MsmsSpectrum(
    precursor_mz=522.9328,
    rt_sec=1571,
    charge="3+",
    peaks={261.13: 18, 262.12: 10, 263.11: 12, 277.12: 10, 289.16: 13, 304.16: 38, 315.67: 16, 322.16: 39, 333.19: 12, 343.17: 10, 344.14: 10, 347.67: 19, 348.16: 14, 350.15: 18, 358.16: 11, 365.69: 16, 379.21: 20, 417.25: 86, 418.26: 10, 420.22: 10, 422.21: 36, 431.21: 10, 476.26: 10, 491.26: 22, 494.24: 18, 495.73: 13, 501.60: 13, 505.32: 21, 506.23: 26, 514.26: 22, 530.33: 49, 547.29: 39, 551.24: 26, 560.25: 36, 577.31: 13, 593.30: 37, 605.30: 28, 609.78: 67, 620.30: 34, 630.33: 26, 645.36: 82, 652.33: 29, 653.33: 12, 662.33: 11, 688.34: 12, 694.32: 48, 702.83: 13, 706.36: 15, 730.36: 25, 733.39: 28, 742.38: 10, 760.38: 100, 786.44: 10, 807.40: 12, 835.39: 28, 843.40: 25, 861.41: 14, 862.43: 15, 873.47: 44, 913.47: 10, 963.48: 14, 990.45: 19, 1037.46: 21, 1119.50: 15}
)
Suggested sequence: AKFEAM[+15.9949]IDDLIER
Match confidence: 99%
Modifications: oxidation on M6 | Error: +0.4 ppm | Share of listed intensity explained: 39% | Bonds covered: 8 of 12 | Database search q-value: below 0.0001 | Order not shown by the fragments: A1-E4, E12-R13
Annotated peaks:
304.16  y2
344.14  IDD internal
347.67  b6^2
417.25  y3
476.26  b4
501.60  precursor-CH4SO^3
530.33  y4
547.29  b5
630.33  b6-CH4SO
645.36  y5
694.32  b6
742.38  y6-H2O
760.38  y6
807.40  b7
873.47  y7
1037.46  b9
Apparently also in the isolation window: YWVEEMHVDGFR, charge 3, m/z 523.24; its peaks: b2 350.15, y3 379.21, y4 494.24, y5 593.30, y6 730.36, y7 861.41, y8 990.45

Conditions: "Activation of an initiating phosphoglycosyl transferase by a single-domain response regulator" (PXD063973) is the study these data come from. The material is from Myxococcus xanthus DK 1622. Sample conditions: strain: DK1622 background; material: cells. Digestion was done with trypsin. Fragmentation by HCD; spectra measured on Orbitrap Exploris 480.